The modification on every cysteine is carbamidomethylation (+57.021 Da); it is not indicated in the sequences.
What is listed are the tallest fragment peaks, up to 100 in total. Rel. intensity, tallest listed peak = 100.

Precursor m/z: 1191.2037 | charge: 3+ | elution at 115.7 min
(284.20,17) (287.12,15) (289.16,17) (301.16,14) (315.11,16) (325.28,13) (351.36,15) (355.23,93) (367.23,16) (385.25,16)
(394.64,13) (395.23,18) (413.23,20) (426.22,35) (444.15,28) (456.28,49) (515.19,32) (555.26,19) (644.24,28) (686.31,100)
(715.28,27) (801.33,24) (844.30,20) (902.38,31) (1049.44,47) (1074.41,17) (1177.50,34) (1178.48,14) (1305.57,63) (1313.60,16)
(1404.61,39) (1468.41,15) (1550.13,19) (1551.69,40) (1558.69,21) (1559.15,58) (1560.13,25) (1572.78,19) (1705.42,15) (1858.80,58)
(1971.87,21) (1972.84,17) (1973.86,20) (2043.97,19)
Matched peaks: 289.16 = y2 +NR; 426.22 = y3 +H; 555.26 = y4 +E; 686.31 = y5 +M; 801.33 = y6 +D; 902.38 = y7 +T; 1049.44 = y8 +F; 1177.50 = y9 +Q; 1305.57 = y10 +Q; 1404.61 = y11 +V; 1551.69 = y12 +F; 1858.80 = y14 +CF; 1971.87 = y15 +I; 355.23 = b3 +AK(+42.01)L; 456.28 = b4 +T; 1550.13 = y26-NH3(2+); 284.20 = int. K(+42.01)L; 315.11 = int. PGC; 444.15 = int. PGCE; 515.19 = int. PGCEA; 644.24 = int. PGCEAE
Likeliest peptide: AK(+42.01)LTPGCEAEAETEAICFFVQQFTDMEHNR (95%)
PTMs: acetylation on K2
Formula: C153H231N41O52S3
Precursor error: +1.1 ppm
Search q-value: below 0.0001
Protein: Fatty acid synthase (FASN, P49327)
Residues: 2353-2382
Organism: Homo sapiens
Observed mass: 3570.589 Da

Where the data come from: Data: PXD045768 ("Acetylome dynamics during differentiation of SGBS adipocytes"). The specimen is from Homo sapiens. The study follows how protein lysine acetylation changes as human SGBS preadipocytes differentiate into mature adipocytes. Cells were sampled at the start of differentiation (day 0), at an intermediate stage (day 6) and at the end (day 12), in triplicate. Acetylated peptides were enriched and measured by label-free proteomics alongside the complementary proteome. Recorded for this sample: strain: SGBS; material: differentiating adipocytes (cells); treatment: adipogenic differentiation; extract: acetyl-lysine immunoaffinity enriched peptides. Proteins were cut into peptides with trypsin. Which instrument? Q Exactive HF.